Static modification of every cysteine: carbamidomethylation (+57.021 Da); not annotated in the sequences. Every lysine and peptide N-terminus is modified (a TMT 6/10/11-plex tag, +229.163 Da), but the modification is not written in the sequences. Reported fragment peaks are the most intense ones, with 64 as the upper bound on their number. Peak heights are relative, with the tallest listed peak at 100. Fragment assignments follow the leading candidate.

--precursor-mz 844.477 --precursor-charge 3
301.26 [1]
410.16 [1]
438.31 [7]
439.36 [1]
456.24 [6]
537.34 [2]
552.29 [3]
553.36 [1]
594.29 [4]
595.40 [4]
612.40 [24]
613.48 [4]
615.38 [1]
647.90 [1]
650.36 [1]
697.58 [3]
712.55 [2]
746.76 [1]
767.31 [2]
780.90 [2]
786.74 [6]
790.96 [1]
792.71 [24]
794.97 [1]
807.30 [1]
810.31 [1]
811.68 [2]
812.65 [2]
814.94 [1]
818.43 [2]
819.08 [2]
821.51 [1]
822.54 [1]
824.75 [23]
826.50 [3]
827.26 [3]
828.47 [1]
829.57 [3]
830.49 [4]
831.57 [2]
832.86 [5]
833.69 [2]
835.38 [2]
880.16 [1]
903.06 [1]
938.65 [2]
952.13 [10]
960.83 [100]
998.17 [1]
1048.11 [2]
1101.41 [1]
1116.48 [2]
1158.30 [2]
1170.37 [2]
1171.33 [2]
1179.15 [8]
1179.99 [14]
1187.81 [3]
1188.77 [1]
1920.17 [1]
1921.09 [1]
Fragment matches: 612.40 = y5, 826.50 = y15++, 438.31 = b2 +AH, 537.34 = b3 +V, 697.58 = b11++, 960.83 = b16++, 1179.15 = b20++, 786.74 = b20+++, 594.29 = y5-H2O, 439.36 = b2 M+1, 613.48 = y5 M+1
Plausible peptides: {"AHVIVMAATNRPNSIDPALRR": "99%"}
Modifications: only the fixed ones
Chemical formula: C106[13C]4H188N35[15N]O30S
Calculated monoisotopic mass: 2530.4117 Da
Bonds covered: 6 of 20
Protein's organism: Homo sapiens
Stretches of unproven order: A1-H2, I4-M6, A7-R11, P12-D16, P17-R20

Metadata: The biological material was derived from Homo sapiens. Conditions of this sample: material: cells; health: high grade serous ovarian cancer; extract: acetyl-lysine peptide enrichment (acetylome); multiplexed conditions: cell line pairs (platinum-sensitive and resistant), carboplatin 8 h, 24 h or vehicle, plus bridge channel. Cleaved with trypsin. Instrument: Orbitrap Fusion; fragmentation: CID. MS2 resolution: low (0.5 m/z tolerance).